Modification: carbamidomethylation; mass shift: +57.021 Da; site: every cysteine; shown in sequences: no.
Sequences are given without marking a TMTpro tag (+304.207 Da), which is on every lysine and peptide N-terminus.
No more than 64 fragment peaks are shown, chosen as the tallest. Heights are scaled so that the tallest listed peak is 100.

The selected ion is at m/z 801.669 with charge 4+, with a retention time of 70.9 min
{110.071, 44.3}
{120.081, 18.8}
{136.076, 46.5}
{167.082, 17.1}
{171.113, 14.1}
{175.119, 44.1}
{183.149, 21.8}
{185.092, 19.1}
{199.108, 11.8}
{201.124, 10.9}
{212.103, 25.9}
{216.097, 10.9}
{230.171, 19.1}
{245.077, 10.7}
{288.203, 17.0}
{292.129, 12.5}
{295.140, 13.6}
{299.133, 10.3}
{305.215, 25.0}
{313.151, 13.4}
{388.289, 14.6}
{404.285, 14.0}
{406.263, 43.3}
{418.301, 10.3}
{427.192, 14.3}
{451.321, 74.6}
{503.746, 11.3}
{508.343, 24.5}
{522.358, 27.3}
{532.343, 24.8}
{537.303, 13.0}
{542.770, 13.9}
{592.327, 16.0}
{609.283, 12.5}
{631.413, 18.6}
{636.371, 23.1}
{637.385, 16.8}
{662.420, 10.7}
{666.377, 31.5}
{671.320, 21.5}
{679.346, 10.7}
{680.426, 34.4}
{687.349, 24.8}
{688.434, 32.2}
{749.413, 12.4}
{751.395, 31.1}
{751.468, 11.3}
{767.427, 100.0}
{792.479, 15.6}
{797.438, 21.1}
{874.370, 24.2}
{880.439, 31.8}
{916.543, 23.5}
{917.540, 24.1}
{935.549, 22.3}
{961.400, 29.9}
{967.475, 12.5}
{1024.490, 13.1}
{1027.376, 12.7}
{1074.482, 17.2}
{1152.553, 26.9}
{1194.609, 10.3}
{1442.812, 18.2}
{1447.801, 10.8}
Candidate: TPYTPNSQYQMLLDPTNPSAGTAK (0.90)
Formula: C129[13C]14H225N31[15N]4O45S
Monoisotopic mass: 3202.6466 Da
Intensity explained: 37%
Source protein: MYND-type zinc finger-containing chromatin reader ZMYND8 (ZMYND8, Q9ULU4)
Protein's organism: Homo sapiens
Measured neutral mass: 3202.647 Da
Residues the ladder does not order: P2-Y3, P5-N17, P18-S19, G21-T22
Annotation: y1 +K 451.321 | y2 +A 522.358 | y4 +GT 680.426 | y5 +A 751.468 | y7 +PS 935.549 | b1 +T 406.263 | b3 +PY 666.377 | b4 +T 767.427 | y4-H2O 662.420 | y7-H2O 917.540 | b4-H2O 749.413 | int SAG 216.097 | int TPN-H2O 295.140 | int PNS 299.133 | int TPN 313.151 | int PNSQ 427.192 | immonium Y 136.076 | tag ion 305.215

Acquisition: The sample comes from Homo sapiens. The protease used was trypsin. Dissociation method: HCD.